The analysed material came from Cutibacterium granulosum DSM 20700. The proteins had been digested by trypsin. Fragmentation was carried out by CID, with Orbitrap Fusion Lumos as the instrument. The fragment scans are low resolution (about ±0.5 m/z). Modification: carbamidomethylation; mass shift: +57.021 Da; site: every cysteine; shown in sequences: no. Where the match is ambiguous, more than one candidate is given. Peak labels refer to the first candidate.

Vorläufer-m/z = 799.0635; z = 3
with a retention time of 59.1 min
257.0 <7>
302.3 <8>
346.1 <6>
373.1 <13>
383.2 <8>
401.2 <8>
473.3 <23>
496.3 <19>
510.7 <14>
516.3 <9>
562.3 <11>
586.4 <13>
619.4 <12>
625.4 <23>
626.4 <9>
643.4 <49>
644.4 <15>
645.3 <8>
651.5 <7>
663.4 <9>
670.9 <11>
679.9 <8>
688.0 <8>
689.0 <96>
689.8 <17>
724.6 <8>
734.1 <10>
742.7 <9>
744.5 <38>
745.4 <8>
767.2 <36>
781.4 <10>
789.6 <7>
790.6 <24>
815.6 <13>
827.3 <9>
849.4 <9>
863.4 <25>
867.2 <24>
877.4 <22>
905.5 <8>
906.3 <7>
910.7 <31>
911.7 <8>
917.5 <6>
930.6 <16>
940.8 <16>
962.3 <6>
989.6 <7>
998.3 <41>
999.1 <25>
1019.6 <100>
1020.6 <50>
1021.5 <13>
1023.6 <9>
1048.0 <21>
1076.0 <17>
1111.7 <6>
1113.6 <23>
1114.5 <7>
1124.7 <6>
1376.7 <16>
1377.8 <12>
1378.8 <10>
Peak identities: 473.3 is y4, 586.4 is y5, 643.4 is y6, 744.5 is y7, 815.6 is y8, 930.6 is y9, 1376.7 is y13, 689.0 is y13²⁺, 767.2 is y14²⁺, 867.2 is y16²⁺, 940.8 is y17²⁺, 998.3 is y18²⁺, 742.7 is y20³⁺, 302.3 is b3, 401.2 is b4, 516.3 is b5, 663.4 is b6, 863.4 is b8, 1019.6 is b9, 877.4 is b16²⁺, 905.5 is b17²⁺, 962.3 is b18²⁺, 625.4 is y6-H2O, 679.9 is y13-H2O²⁺, 383.2 is b4-H2O, 724.6 is b13-H2O²⁺, 644.4 is y6 iso1, 745.4 is y7 iso1, 1020.6 is b9 iso1, 1377.8 is y13 iso1
Best candidate: AVMVDFEARPGEYDATGLNLAR (99%)
Modified residues: none; Theoretical neutral mass: 2394.1638 Da; Precursor mass error: +2.0 ppm; Explained intensity: 64%; Bond coverage: 13 of 21; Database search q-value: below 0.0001; Observed mass: 2394.169 Da; Stretches of unproven order: A1-V2, E7-A8, P10-Y13, N19-R22